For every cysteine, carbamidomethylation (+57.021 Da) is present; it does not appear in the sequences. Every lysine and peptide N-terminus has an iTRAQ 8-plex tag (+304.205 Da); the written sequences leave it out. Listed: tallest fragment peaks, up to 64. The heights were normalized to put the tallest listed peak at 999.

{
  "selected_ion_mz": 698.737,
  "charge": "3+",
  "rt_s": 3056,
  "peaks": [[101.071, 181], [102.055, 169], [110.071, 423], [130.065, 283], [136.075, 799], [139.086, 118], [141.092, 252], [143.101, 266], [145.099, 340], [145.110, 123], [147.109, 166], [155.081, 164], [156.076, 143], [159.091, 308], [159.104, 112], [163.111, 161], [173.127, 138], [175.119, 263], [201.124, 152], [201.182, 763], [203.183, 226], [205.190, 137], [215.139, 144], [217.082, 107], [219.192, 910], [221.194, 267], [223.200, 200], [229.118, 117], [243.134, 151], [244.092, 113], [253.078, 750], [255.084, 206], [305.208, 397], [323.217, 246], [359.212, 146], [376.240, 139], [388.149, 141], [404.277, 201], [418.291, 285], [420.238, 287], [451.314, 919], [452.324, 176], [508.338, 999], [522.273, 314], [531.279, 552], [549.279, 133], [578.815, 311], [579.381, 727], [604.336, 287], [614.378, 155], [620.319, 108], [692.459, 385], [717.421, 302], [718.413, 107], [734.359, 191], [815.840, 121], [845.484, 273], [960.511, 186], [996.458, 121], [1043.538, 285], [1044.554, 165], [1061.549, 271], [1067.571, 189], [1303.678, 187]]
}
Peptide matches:
#1 ANNLQDTIEVIAGK, 99%
Chemical formula: C77[13C]14H156N24[15N]2O29; Calculated mass: 2093.1942 Da; Share of listed intensity explained: 29%; Backbone bonds with an ion: 10 of 13; Taxon: Penaeus vannamei; Measured neutral mass: 2093.189 Da
Ion assignments:
101.071: immonium Q
102.055: immonium E
451.314: y1
508.338: y2
579.381: y3
604.336: b3
692.459: y4
717.421: b4
845.484: b5
960.511: b6
1043.538: b7-H2O
1061.549: b7
1303.678: b9

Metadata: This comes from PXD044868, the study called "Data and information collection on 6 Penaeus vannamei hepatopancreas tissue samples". The sample material stems from Penaeus vannamei. Conditions of this sample: material: hepatopancreas; treatment: white spot syndrome virus infection; time: 12 h post infection. Peptides were produced with trypsin as the protease. The experiment used Q Exactive HF as its mass spectrometer.